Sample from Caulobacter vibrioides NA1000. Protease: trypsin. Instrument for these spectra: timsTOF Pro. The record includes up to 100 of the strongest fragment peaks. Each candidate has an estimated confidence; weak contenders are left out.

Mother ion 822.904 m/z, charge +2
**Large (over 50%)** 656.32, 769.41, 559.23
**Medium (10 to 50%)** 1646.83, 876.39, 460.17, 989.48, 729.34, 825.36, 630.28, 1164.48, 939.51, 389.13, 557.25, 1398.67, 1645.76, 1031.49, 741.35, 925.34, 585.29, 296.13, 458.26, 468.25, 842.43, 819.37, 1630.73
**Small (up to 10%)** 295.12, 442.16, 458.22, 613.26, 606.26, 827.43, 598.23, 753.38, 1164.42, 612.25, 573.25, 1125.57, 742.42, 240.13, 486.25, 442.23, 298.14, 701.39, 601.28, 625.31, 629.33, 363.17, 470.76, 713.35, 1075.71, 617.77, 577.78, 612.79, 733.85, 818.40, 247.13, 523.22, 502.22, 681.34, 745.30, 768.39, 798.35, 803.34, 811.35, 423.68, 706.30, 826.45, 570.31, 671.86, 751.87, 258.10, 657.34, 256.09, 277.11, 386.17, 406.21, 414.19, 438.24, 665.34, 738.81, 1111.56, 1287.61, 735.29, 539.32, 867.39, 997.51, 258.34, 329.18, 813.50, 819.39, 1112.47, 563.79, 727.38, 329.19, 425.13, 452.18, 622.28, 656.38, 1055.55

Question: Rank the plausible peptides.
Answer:
1) AQIEDVIGLDASDAVE | very high

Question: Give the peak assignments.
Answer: y2 at 247.13, int(DASD) at 389.13, b4 at 442.23, y5-H2O at 502.22, b5 at 557.25, y6-H2O at 573.25, b6 at 656.32, b7 at 769.41, y8 at 819.37, y9 at 876.39, b9 at 939.51, y10 at 989.48, b11 at 1125.57, b14 at 1398.67

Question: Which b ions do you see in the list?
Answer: b4, b5, b6, b7, b9, b11 and b14.

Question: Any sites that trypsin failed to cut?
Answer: No site was missed.

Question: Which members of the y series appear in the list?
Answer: y2, y8, y9 and y10.